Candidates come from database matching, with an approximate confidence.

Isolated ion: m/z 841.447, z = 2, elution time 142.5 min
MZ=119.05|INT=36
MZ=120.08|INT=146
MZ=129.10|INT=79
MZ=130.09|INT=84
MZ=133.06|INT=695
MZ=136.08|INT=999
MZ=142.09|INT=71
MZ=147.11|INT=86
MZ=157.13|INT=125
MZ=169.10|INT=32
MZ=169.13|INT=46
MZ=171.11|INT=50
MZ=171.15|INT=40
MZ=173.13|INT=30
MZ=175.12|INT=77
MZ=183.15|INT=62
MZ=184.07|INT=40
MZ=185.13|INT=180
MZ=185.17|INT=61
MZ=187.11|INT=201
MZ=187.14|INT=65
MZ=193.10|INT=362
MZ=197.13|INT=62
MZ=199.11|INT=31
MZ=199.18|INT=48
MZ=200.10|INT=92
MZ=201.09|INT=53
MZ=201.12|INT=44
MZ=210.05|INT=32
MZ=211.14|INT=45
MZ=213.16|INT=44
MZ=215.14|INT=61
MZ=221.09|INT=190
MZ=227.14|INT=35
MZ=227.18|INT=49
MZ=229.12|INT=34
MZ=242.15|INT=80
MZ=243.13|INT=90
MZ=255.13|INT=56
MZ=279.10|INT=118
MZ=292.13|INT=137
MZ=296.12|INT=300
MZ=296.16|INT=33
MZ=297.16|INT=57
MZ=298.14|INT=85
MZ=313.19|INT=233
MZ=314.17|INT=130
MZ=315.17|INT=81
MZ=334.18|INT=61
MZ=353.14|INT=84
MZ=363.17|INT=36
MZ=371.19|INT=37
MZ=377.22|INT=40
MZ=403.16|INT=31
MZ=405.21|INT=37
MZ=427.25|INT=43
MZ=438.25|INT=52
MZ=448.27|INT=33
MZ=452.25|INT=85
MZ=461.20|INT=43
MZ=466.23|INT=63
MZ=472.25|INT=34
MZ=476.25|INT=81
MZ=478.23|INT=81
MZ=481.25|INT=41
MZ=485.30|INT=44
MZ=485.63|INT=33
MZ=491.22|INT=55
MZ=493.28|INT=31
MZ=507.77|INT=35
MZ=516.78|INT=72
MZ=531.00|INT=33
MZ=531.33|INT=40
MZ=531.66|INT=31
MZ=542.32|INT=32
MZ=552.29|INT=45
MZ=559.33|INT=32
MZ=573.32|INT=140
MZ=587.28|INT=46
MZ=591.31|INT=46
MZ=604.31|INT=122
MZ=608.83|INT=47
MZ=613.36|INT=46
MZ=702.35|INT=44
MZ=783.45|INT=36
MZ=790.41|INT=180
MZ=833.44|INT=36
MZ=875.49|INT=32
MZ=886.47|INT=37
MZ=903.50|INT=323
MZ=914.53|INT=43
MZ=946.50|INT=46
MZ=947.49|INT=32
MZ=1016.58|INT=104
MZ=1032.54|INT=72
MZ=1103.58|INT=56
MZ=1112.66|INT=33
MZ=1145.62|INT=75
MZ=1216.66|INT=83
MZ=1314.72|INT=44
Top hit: IAQYQK(+58.01)IIEALGYN (prob. 0.75)
Neutral mass: 1680.879 Da
Explained peaks: 136.08 is immonium Y, 133.06 is y(1), 193.10 is internal GY-CO, 903.50 is b(7), 296.12 is y(2), 313.19 is b(3), 221.09 is internal GY, 185.13 is b(2), 790.41 is b(6), 573.32 is b(9)²⁺, 292.13 is internal QY, 314.17 is internal IEA, 157.13 is a(2), 604.31 is b(5), 279.10 is y(2)-NH3, 1016.58 is b(8), 200.10 is internal AQ, 243.13 is internal IE, 452.25 is b(7)²⁺, 1216.66 is b(10), 476.25 is b(4), 315.17 is internal QK(+58.01), 478.23 is internal YQK(+58.01), 242.15 is internal ALG, 1145.62 is b(9), 466.23 is y(4), 215.14 is internal IE-CO, 334.18 is internal LGY, 491.22 is internal AQYQ, 201.09 is internal EA, 171.11 is internal LG, 227.18 is internal II, 199.18 is internal II-CO, 608.83 is b(10)²⁺, 587.28 is b(5)-NH3, 591.31 is internal YQK(+58.01)I, 427.25 is internal IIEA, 371.19 is internal EALG, 405.21 is internal ALGY, 886.47 is b(7)-NH3, 363.17 is internal AQY, 296.16 is b(3)-NH3, 542.32 is internal K(+58.01)IIE

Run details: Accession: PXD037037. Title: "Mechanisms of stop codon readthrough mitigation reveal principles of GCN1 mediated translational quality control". Organisms in this study: Caenorhabditis elegans and Homo sapiens. The digesting enzyme was trypsin. The instrument was Q Exactive HF, and the fragmentation method was HCD.